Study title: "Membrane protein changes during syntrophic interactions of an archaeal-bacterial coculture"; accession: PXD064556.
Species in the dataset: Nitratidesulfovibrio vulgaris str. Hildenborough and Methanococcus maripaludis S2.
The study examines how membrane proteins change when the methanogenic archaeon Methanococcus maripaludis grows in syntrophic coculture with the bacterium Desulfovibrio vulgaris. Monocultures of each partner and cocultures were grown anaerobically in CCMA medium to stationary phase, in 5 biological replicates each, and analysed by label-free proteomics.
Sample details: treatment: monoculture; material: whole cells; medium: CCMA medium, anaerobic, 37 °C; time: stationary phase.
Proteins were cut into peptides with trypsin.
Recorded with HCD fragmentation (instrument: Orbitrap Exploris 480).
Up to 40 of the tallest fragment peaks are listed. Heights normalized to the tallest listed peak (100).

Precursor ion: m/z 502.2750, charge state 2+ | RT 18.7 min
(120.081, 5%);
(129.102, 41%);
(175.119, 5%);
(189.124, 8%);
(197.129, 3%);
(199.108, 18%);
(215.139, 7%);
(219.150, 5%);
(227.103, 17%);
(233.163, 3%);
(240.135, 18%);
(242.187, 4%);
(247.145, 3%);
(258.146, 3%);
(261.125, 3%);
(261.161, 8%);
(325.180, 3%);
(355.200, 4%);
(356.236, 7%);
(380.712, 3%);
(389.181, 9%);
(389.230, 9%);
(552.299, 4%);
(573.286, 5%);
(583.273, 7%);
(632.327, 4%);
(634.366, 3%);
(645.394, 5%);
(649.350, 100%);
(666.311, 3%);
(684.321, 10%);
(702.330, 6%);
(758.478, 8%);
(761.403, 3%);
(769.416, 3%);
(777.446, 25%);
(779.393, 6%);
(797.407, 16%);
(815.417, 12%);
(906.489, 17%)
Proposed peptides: {"PEKPMVFR": 0.99}
Elemental formula: C46H74N12O11S
Precursor mass error: +3.4 ppm
Share of listed intensity explained: 58%
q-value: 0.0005
Residues whose order the peaks leave open: M5-F7
Labelled peaks:
- y1, 175.12
- y4, 552.30
- y5, 649.35
- y5²⁺, 325.18
- y6, 777.45
- y6²⁺, 389.23
- y7, 906.49
- b2, 227.10
- b3, 355.20
- y5-NH3, 632.33
- y6-NH3²⁺, 380.71
- a2, 199.11
- internal VF-CO, 219.15
- internal EK-H2O, 240.14
- internal VF, 247.15
- internal EK, 258.15
- imm(F), 120.08